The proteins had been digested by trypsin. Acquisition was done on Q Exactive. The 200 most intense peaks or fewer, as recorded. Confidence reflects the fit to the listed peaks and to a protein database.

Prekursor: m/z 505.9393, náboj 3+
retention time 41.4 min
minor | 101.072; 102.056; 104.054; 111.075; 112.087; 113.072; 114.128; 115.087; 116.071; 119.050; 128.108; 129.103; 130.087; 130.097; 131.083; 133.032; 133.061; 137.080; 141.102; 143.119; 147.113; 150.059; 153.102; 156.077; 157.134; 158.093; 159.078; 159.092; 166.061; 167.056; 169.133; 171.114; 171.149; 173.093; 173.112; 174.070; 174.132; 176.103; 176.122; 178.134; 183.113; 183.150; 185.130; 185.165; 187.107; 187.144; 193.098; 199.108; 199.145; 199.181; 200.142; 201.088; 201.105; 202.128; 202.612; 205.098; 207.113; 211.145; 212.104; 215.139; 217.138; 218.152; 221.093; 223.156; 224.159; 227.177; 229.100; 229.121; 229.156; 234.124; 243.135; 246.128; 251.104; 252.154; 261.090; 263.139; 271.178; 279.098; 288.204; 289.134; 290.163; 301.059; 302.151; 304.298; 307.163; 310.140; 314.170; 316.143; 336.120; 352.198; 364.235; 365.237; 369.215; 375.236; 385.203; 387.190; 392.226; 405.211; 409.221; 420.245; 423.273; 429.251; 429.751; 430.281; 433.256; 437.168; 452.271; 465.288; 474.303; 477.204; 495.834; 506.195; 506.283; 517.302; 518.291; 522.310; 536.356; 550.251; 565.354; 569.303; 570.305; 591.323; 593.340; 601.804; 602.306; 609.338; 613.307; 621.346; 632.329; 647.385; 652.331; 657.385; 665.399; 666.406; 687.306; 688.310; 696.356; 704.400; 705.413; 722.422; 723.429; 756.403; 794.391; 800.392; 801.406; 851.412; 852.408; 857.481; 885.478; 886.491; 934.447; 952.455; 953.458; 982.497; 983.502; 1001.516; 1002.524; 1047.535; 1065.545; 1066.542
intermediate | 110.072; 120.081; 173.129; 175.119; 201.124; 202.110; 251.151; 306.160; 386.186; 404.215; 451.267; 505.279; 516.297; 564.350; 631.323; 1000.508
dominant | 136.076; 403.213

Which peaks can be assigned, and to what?
104.054 Imm-M, 110.072 Imm-H, 111.075 Imm-H M+1, 112.087 Imm-R-NH3, 131.083 int. TG-CO, 136.076 Imm-Y, 137.080 Imm-Y M+1, 158.093 y1-NH3, 159.078 int. TG, 173.129 a2, 174.132 a2 M+1, 175.119 y1, 176.122 y1 M+1, 183.113 b2-H2O, 183.150 int. LP-CO, 187.144 int. LT-CO, 193.098 int. GY-CO, 199.181 int. LL-CO, 201.105 int. PM-CO, 201.124 b2, 202.110 y3(2+), 202.128 b2 M+1, 202.612 y3(2+) M+1, 211.145 int. LP, 215.139 int. LT, 221.093 int. GY, 223.156 int. LH-CO, 224.159 int. LH-CO M+1, 227.177 int. LL, 229.100 int. PM, 251.104 int. YD-CO, 251.151 int. LH, 252.154 int. LH M+1, 279.098 int. YD, 289.134 y2-NH3, 306.160 y2, 307.163 y2 M+1, 336.120 int. GYD, 352.198 int. HLT, 364.235 int. LLH, 365.237 int. LLH M+1, 385.203 y3-H2O, 386.186 y3-NH3, 387.190 y3-NH3 M+1, 403.213 y3, 404.215 y3 M+1, 409.221 int. HLTG, 423.273 a4, 433.256 b4-H2O, 437.168 int. TGYD, 451.267 b4, 452.271 b4 M+1, 516.297 y4, 517.302 y4 M+1, 536.356 a5, 564.350 b5, 565.354 b5 M+1, 601.804 y10(2+), 602.306 y10(2+) M+1, 613.307 y5-H2O, 631.323 y5, 632.329 y5 M+1, 647.385 b6-H2O, 665.399 b6, 666.406 b6 M+1, 722.422 b7, 723.429 b7 M+1, 794.391 y6, 851.412 y7, 852.408 y7 M+1, 885.478 b8, 934.447 y8-H2O, 952.455 y8, 953.458 y8 M+1, 982.497 b9-H2O, 983.502 b9-H2O M+1, 1000.508 b9, 1001.516 b9 M+1, 1002.524 b9 M+2, 1047.535 y9-H2O, 1065.545 y9, 1066.542 y9 M+1

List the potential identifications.
SLLHLTGYDLPMR, probability 99%